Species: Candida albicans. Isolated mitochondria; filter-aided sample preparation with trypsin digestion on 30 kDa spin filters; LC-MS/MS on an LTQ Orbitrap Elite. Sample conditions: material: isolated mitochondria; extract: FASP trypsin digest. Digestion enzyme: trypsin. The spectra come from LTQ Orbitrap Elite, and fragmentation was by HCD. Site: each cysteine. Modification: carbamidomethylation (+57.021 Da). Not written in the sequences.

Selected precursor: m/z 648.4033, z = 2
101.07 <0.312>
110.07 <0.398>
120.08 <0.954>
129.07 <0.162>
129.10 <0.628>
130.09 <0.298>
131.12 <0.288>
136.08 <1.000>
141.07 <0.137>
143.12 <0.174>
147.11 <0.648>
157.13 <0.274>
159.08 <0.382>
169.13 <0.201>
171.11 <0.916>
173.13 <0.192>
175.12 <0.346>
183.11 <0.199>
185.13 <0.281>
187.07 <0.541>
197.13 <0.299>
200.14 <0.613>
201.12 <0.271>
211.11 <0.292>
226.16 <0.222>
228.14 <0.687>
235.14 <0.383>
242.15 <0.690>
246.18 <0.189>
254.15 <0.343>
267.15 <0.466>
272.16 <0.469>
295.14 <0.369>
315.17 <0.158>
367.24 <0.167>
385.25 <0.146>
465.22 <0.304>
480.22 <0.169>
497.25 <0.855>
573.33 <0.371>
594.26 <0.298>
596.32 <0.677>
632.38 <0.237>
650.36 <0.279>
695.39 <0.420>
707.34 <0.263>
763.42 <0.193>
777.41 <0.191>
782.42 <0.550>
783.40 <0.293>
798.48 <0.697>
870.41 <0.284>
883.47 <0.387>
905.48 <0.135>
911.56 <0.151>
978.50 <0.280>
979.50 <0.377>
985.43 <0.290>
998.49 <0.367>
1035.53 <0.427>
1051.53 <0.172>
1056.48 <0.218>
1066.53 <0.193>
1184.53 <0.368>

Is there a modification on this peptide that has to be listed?
No, none to report.

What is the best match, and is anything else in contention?
1) LASLLPKPTEVK [99%]

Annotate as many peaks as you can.
ion	m/z
y7	798.48
y1	147.11
y1-18	129.10
b3	272.16
y5	573.33
b3-18	254.15
y1-17	130.09
b2	185.13
a2	157.13
y2	246.18
b4-18	367.24
y8	911.56
b4	385.25
Looks chimeric with: IGAADYLECSAK (2+), giving b2 171.11, b3 242.15, y4 465.22, y5 594.26, y6 707.34, y7 870.41, y8 985.43, y9 1056.48, y11 1184.53